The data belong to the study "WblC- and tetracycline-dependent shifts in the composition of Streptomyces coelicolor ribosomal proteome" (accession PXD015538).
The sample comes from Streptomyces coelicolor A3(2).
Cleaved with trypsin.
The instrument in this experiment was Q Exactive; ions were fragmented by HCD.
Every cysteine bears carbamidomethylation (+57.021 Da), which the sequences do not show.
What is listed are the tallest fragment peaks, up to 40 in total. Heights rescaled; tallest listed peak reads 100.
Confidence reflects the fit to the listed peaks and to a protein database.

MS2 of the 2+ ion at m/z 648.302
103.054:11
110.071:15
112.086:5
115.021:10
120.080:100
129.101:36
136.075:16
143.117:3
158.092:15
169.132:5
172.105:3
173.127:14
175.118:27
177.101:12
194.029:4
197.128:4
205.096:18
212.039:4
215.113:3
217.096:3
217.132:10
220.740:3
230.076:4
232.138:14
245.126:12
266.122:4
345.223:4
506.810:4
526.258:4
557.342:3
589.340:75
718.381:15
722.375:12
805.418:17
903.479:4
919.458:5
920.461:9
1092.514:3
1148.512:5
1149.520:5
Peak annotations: 120.080 immonium F; 589.340 y5; 175.118 y1; 205.096 b2; 805.418 y7; 718.381 y6; 158.092 y1-NH3; 232.138 y2; 177.101 a2; 245.126 int(PF); 217.132 int(PF-CO); 919.458 y8; 1149.520 y11 iso1; 1148.512 y11; 112.086 immonium R-NH3; 230.076 int(DN); 345.223 y3; 215.113 y2-NH3
Leading candidate: FGGDNSEPFLGR
Certainty: 99%
Modifications: none; Elemental formula: C57H82N16O19; Calculated mass: 1294.5942 Da; Matched intensity: 66%; Backbone bonds with an ion: 9 of 11; Protein: ATP-dependent zinc metalloprotease FtsH (ftsH, Q9X8I4); Protein positions: 524-535; Species: Streptomyces coelicolor; Measured neutral mass: 1294.589 Da; Residues the ladder does not order: G3-D4, P8-F9